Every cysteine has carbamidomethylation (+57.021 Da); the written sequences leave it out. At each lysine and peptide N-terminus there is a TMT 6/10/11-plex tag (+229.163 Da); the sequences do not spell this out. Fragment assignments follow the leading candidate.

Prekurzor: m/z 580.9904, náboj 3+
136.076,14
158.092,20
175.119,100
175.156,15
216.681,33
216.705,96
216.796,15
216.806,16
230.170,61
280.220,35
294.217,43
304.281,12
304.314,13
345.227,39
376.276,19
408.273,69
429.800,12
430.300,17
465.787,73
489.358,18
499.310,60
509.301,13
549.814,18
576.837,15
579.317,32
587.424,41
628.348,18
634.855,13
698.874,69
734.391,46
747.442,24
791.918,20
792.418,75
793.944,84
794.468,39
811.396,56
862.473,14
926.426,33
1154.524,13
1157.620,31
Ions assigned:
y1 175.119
y3 345.227
y7 811.396
y8 926.426
y10 1154.524
b1 587.424
b1^2 294.217
b3^2 408.273
b4^2 465.787
b5^2 509.301
b8^2 698.874
b9^2 734.391
y1-17 158.092
imm. Y 136.076
tag ion 230.170
Likeliest peptide: KLDDSYSEAVR (0.99)
PTMs: only the fixed ones; Error: +2.0 ppm; Intensity explained: 48%; Bond coverage: 7 of 10; Protein match: Kinectin 1 (Ktn1, A0A8I6A4W2); Species: Rattus norvegicus; Measured neutral mass: 1739.949 Da; Stretches of unproven order: L2-D3, Y6-E8

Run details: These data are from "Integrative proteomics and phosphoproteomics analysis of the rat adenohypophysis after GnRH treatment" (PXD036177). In terms of species, the sample is from Rattus norvegicus. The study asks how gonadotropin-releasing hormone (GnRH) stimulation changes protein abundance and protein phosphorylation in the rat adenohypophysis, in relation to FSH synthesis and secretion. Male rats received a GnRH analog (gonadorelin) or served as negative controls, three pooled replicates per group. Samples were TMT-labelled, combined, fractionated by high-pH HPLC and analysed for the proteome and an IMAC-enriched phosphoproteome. Experimental condition: material: adenohypophysis; multiplexed conditions: negative control and GnRH (gonadorelin) treated. Protein cleavage by trypsin. Setup: Q Exactive HF, HCD.